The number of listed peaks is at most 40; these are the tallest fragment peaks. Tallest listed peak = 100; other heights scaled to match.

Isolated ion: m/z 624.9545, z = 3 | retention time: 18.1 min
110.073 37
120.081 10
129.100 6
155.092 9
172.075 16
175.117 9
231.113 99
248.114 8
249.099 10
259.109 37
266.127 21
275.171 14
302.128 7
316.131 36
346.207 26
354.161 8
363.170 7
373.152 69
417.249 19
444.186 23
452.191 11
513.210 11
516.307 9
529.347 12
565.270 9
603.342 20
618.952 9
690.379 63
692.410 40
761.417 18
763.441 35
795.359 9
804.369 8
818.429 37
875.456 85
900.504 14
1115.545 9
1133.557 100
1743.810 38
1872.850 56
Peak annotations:
175.117 y1 +R
529.347 y4 +QIL
692.410 y5 +Y
763.441 y6 +A
900.504 y7 +H
804.369 y11++
266.127 b2 +HQ
452.191 b4 +AD
565.270 b5 +I
795.359 y11-H2O++
248.114 b2-H2O
249.099 b2-NH3
618.952 precursor-H2O+++
1872.850 precursor
110.073 immonium H
Top hit: HQADIC[Glutathione]HAYQILR [0.45]; or HQADIC[Glutathione]HAYQLLR [0.45]
The sequence fits with Ile and with Leu.

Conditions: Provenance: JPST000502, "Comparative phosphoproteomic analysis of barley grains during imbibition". The sample: organism: Hordeum vulgare; strain: Golden Promise; material: embryo; extract: phosphopeptide enrichment (HAMMOC, titania). For digestion, trypsin was used. The instrument was TripleTOF 5600.